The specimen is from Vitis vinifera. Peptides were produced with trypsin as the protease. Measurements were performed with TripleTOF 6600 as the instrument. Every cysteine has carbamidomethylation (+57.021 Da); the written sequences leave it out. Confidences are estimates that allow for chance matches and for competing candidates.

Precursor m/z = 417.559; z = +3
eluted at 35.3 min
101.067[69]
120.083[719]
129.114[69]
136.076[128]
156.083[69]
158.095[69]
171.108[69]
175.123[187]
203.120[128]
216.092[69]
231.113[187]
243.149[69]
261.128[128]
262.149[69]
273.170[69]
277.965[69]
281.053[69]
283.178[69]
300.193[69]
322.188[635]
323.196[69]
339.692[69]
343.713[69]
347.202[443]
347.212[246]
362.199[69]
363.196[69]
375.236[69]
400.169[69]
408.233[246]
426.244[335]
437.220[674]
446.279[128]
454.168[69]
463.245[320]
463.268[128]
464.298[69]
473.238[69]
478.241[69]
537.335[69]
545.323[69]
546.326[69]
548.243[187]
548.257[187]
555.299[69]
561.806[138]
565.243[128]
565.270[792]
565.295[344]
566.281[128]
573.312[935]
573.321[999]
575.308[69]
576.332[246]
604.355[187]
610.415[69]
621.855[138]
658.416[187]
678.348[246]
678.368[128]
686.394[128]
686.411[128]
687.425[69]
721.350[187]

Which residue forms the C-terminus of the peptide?
Arginine, symbol R.

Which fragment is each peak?
y1 = 175.123 | y2 = 322.188 | y3 = 437.220 | y4 = 565.270 | y5 = 678.348 | y5++ = 339.692 | b4 = 426.244 | b5 = 573.312 | b6 = 686.394 | b6++ = 343.713 | y1-NH3 = 158.095 | y4-NH3 = 548.243 | b4-H2O = 408.233 | b5-H2O = 555.299 | a1 = 129.114 | a5 = 545.323 | F immonium = 120.083 | y2 iso1 = 323.196 | y4 iso1 = 566.281

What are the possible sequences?
RPATFLQDFR
Match probability: 0.99

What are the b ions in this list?
b4, b5 and b6.

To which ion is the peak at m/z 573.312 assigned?
The m/z 573.312 peak is b5, meaning the first 5 residues (RPATF), charge 1+.

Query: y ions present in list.
y1, y2, y3, y4 and y5.